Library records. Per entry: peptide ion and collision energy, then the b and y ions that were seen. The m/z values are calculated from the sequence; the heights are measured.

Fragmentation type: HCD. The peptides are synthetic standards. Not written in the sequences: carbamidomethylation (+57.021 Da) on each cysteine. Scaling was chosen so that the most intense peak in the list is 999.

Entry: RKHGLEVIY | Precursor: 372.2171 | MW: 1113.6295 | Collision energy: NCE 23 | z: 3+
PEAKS
1) {182.081, 539} [y1]
2) {295.165, 20} [y2]
3) {296.688, 10} [b5++]
4) {361.209, 100} [b6++]
5) {410.743, 999} [b7++]
6) {467.285, 579} [b8++]
7) {721.410, 20} [b6]
8) {820.479, 50} [b7]

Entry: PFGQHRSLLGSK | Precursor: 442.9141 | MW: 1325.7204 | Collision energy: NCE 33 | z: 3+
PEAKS
1) {147.113, 180} [y1]
2) {234.145, 130} [y2]
3) {245.128, 80} [b2]
4) {291.166, 220} [y3]
5) {302.150, 20} [b3]
6) {362.188, 20} [b6++]
7) {380.737, 10} [y7++]
8) {404.250, 90} [y4]
9) {405.704, 50} [b7++]
10) {449.267, 110} [y8++]
11) {462.246, 80} [b8++]
12) {513.296, 50} [y9++]
13) {517.334, 20} [y5]
14) {518.788, 40} [b9++]
15) {541.807, 599} [y10++]
16) {547.299, 60} [b10++]
17) {590.815, 20} [b11++]
18) {604.366, 30} [y6]
19) {615.341, 999} [y11++]
20) {760.468, 50} [y7]
21) {897.526, 90} [y8]
22) {923.485, 20} [b8]

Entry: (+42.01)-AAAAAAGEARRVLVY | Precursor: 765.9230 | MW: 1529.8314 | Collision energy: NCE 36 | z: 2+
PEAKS
1) {182.081, 70} [y1]
2) {185.092, 649} [b2]
3) {256.129, 999} [b3]
4) {281.150, 90} [y2]
5) {327.166, 839} [b4]
6) {398.203, 360} [b5]
7) {438.774, 340} [y7++]
8) {469.241, 90} [b6]
9) {503.296, 10} [y8++]
10) {519.776, 200} [b11++]
11) {526.262, 30} [b7]
12) {531.806, 30} [y9++]
13) {567.325, 40} [y10++]
14) {569.310, 90} [b12++]
15) {602.844, 60} [y11++]
16) {625.852, 220} [b13++]
17) {638.362, 70} [y12++]
18) {649.403, 80} [y5]
19) {655.305, 10} [b8]
20) {673.881, 60} [y13++]
21) {675.386, 230} [b14++]
22) {709.399, 60} [y14++]
23) {805.504, 10} [y6]
24) {876.541, 40} [y7]
25) {1062.605, 50} [y9]
26) {1133.643, 60} [y10]
27) {1204.680, 50} [y11]
28) {1275.717, 40} [y12]
29) {1346.754, 10} [y13]

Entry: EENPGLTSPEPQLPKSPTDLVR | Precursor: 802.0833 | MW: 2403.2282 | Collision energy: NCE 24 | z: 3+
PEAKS
1) {175.119, 20} [y1]
2) {259.092, 110} [b2]
3) {373.135, 180} [b3]
4) {387.271, 40} [y3]
5) {506.793, 70} [y9++]
6) {527.210, 40} [b5]
7) {563.335, 20} [y10++]
8) {640.294, 120} [b6]
9) {675.891, 210} [y12++]
10) {700.399, 20} [y6]
11) {740.412, 20} [y13++]
12) {741.341, 60} [b7]
13) {787.431, 30} [y7]
14) {788.938, 579} [y14++]
15) {828.373, 20} [b8]
16) {832.454, 639} [y15++]
17) {882.978, 999} [y16++]
18) {939.520, 150} [y17++]
19) {968.031, 160} [y18++]
20) {1012.579, 100} [y9]
21) {1016.557, 779} [y19++]
22) {1073.579, 50} [y20++]
23) {1350.774, 20} [y12]

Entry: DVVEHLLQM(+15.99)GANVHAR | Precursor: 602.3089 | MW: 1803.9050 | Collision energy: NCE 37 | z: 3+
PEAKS
1) {175.119, 350} [y1]
2) {192.111, 140} [y3++]
3) {215.103, 789} [b2]
4) {241.645, 50} [y4++]
5) {246.156, 360} [y2]
6) {298.667, 80} [y5++]
7) {314.171, 150} [b3]
8) {334.185, 60} [y6++]
9) {362.696, 70} [y7++]
10) {383.215, 699} [y3]
11) {436.214, 40} [y8++]
12) {443.214, 50} [b4]
13) {467.753, 50} [b8++]
14) {482.283, 390} [y4]
15) {500.243, 40} [y9++]
16) {541.271, 70} [b9++]
17) {556.785, 40} [y10++]
18) {569.782, 10} [b10++]
19) {580.273, 460} [b5]
20) {596.326, 919} [y5]
21) {605.300, 20} [b11++]
22) {613.327, 20} [y11++]
23) {667.363, 300} [y6]
24) {681.857, 100} [y12++]
25) {693.357, 599} [b6]
26) {724.385, 999} [y7]
27) {746.378, 30} [y13++]
28) {780.385, 60} [b14++]
29) {795.912, 50} [y14++]
30) {806.441, 370} [b7]
31) {871.420, 180} [y8]
32) {934.499, 200} [b8]
33) {999.479, 100} [y9]
34) {1081.535, 20} [b9]
35) {1112.563, 120} [y10]
36) {1138.556, 30} [b10]
37) {1225.647, 40} [y11]
38) {1323.636, 10} [b12]

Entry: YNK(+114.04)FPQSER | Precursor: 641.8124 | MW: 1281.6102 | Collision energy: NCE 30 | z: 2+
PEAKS
1) {175.119, 60} [y1]
2) {278.114, 60} [b2]
3) {304.162, 20} [y2]
4) {391.194, 60} [y3]
5) {519.252, 40} [y4]
6) {520.251, 180} [b3]
7) {560.281, 60} [y8++]
8) {616.305, 999} [y5]
9) {667.320, 90} [b4]
10) {763.373, 490} [y6]
11) {764.373, 200} [b5]
12) {892.431, 10} [b6]
13) {1005.511, 170} [y7]
14) {1119.554, 20} [y8]

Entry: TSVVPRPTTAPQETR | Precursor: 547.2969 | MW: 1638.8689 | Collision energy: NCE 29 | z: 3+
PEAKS
1) {175.119, 10} [y1]
2) {189.087, 160} [b2]
3) {276.167, 60} [y2]
4) {288.155, 100} [b3]
5) {315.664, 100} [y5++]
6) {387.224, 30} [b4]
7) {533.268, 20} [y4]
8) {578.807, 10} [y10++]
9) {627.333, 999} [y11++]
10) {630.321, 100} [y5]
11) {676.868, 569} [y12++]
12) {701.358, 10} [y6]
13) {726.402, 819} [y13++]
14) {769.918, 170} [y14++]
15) {1000.506, 30} [y9]
16) {1010.563, 20} [b10]

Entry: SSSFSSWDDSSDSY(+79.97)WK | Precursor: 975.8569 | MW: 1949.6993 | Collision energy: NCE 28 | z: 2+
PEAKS
1) {147.113, 90} [y1]
2) {175.071, 110} [b2]
3) {262.103, 110} [b3]
4) {333.192, 380} [y2]
5) {409.172, 80} [b4]
6) {496.204, 90} [b5]
7) {576.222, 240} [y3]
8) {663.254, 410} [y4]
9) {778.281, 250} [y5]
10) {865.313, 130} [y6]
11) {952.345, 509} [y7]
12) {1067.372, 529} [y8]
13) {1182.399, 999} [y9]
14) {1368.478, 509} [y10]
15) {1455.510, 609} [y11]
16) {1542.542, 410} [y12]

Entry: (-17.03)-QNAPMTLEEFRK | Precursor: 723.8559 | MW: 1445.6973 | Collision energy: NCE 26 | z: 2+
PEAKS
1) {147.113, 30} [y1]
2) {226.082, 60} [b2]
3) {297.119, 70} [b3]
4) {303.214, 60} [y2]
5) {394.172, 240} [b4]
6) {450.282, 110} [y3]
7) {461.753, 40} [y7++]
8) {525.213, 80} [b5]
9) {527.273, 10} [y8++]
10) {575.800, 999} [y9++]
11) {579.325, 140} [y4]
12) {611.318, 140} [y10++]
13) {626.260, 110} [b6]
14) {708.367, 290} [y5]
15) {739.344, 20} [b7]
16) {821.452, 270} [y6]
17) {868.387, 10} [b8]
18) {922.499, 370} [y7]
19) {1053.540, 120} [y8]
20) {1150.593, 150} [y9]
21) {1300.599, 40} [b11]

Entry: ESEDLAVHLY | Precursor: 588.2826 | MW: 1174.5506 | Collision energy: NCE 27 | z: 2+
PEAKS
1) {182.081, 559} [y1]
2) {217.082, 170} [b2]
3) {295.165, 130} [y2]
4) {432.224, 579} [y3]
5) {461.151, 60} [b4]
6) {531.293, 420} [y4]
7) {602.330, 999} [y5]
8) {715.414, 290} [y6]
9) {830.441, 370} [y7]
10) {959.483, 240} [y8]
11) {1046.515, 70} [y9]